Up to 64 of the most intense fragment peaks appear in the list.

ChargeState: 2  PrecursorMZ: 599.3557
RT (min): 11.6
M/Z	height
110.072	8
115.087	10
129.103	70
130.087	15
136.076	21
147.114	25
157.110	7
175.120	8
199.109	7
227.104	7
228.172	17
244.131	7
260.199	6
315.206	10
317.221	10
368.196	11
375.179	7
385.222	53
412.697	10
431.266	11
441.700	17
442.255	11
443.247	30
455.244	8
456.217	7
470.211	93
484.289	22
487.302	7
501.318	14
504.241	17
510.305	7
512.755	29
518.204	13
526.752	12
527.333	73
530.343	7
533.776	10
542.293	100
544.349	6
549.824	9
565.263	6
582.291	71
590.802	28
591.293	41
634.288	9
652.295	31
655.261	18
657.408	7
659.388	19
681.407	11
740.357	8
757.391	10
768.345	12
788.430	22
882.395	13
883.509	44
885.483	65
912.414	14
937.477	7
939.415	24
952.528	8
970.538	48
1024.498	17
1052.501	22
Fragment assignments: 385.222 = y7-NH3²⁺; 970.538 = y9; 883.509 = y8; 228.172 = b2; 442.255 = y8²⁺; 315.206 = b3; 549.824 = y10²⁺; 175.120 = y1; 952.528 = y9-H2O; 487.302 = y4; 157.110 = y1-H2O; 657.408 = y6
Peptide: VKSPEAVAQLR (prob. 90%)
Chemical formula: C52H92N16O16
Calculated mass: 1196.6877 Da
Error: +7.6 ppm
Backbone bonds with an ion: 6 of 10
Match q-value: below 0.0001
Protein match: Methionyl-tRNA formyltransferase (fmt, A0A8S0X0T5)
Likely also present: DMRDHLNGIK (2+, m/z 599.81): 147.114 = y1; 260.199 = y2; 317.221 = y3; 431.266 = y4; 518.204 = b4; 544.349 = y5; 681.407 = y6; 882.395 = b7; 939.415 = b8; 1052.501 = b9

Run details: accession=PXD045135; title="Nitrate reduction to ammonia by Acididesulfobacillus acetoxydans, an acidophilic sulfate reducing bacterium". Source species: Acididesulfobacillus acetoxydans. Acididesulfobacillus acetoxydans, an acidophilic sulfate reducer, was grown with nitrate or sulfate as electron acceptor to find enzymes of dissimilatory nitrate reduction to ammonium. Comparative proteomics of four biological replicates per condition was performed. Digestion of the proteins employed trypsin. Instrument: Orbitrap Exploris 480; fragmentation: HCD.